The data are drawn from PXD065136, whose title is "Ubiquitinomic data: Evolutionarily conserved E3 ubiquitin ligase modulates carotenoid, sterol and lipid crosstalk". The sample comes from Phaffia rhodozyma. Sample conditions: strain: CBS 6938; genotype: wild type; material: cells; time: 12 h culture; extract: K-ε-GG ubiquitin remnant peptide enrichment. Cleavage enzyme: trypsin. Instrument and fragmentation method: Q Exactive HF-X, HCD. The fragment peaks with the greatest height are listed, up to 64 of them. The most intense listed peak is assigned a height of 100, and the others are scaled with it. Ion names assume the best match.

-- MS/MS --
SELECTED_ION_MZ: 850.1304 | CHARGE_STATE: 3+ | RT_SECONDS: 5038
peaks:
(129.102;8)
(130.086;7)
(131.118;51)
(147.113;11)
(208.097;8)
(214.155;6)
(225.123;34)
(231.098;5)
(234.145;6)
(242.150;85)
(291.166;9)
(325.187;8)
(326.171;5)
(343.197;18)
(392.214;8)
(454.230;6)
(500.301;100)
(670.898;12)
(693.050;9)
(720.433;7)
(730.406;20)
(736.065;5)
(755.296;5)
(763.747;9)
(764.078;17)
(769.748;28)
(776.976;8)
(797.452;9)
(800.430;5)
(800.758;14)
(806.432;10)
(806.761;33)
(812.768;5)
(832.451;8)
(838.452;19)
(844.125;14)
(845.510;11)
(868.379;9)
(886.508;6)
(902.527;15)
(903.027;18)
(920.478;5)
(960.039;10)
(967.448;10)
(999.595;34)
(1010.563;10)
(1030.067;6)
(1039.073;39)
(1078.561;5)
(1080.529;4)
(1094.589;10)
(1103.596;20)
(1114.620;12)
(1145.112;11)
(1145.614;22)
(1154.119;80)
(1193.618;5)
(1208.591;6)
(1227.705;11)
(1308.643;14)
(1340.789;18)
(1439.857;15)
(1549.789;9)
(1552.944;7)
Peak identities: 147.113 (y1), 234.145 (y2), 291.166 (y3), 392.214 (y4), 730.406 (y8), 886.508 (y9), 999.595 (y10), 500.301 (y10++), 1114.620 (y11), 1227.705 (y12), 1340.789 (y13), 670.898 (y13++), 1439.857 (y14), 720.433 (y14++), 1552.944 (y15), 776.976 (y15++), 845.510 (y16++), 902.527 (y17++), 960.039 (y18++), 1010.563 (y19++), 1039.073 (y20++), 1103.596 (y21++), 736.065 (y21+++), 1154.119 (y22++), 769.748 (y22+++), 242.150 (b2), 343.197 (b3), 1208.591 (b11), 1549.789 (b14), 129.102 (y1-H2O), 130.086 (y1-NH3), 1030.067 (y20-H2O++), 1094.589 (y21-H2O++), 1145.112 (y22-H2O++), 1145.614 (y22-NH3++), 225.123 (b2-NH3), 325.187 (b3-H2O), 326.171 (b3-NH3), 454.230 (b4-H2O), 214.155 (a2), 844.125 (precursor-H2O+++), 231.098 (internal TE), 903.027 (y17++ M+1)
Hits:
* LQTEGTDNHLVLLDLRPAGLTGSK (99%)
PTMs: none; Chemical formula: C110H186N32O37; Theoretical neutral mass: 2547.3657 Da; Precursor error: +1.5 ppm; Explained intensity: 76%; Bond coverage: 19 of 23; From protein: Serine hydroxymethyltransferase (A0A0F7SJC7); Protein's organism: Phaffia rhodozyma; Order not shown by the fragments: L1-Q2, P17-L20